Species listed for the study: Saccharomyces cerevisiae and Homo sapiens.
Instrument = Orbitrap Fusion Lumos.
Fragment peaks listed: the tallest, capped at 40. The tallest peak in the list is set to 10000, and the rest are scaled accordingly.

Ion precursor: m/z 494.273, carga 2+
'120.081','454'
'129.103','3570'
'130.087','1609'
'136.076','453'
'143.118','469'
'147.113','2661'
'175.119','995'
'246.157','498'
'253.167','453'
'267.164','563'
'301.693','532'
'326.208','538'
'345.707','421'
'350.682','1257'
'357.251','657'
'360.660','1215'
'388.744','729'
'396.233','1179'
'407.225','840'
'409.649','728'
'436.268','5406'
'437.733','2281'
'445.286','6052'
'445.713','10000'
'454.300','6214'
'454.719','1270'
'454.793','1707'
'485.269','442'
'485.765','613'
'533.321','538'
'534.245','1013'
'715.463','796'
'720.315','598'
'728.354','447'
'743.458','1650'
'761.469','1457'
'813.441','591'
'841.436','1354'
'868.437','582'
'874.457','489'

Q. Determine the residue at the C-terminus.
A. K = lysine.

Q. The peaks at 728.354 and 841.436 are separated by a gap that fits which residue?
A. The gap is 113.082, which matches leucine or isoleucine (L/I), residue mass 113.084.

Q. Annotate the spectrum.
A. 147.113: y1 +K; 357.251: y3 +PL; 454.300: y4 +P; 874.457: y7 +PRS[+79.9663]; 437.733: y7^2+; 534.245: b4; 728.354: b6 +PP; 841.436: b7 +L; 129.103: y1-H2O; 130.087: y1-NH3; 388.744: y7-H3PO4^2+; 436.268: b4-H3PO4; 533.321: b5-H3PO4; 267.164: b5-H3PO4^2+; 743.458: b7-H3PO4; 813.441: a7; 445.286: prec-H3PO4^2+; 485.269: prec-H2O^2+; 485.765: prec-NH3^2+

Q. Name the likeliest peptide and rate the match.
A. LPRS[+79.9663]PPLK
P(correct): 0.99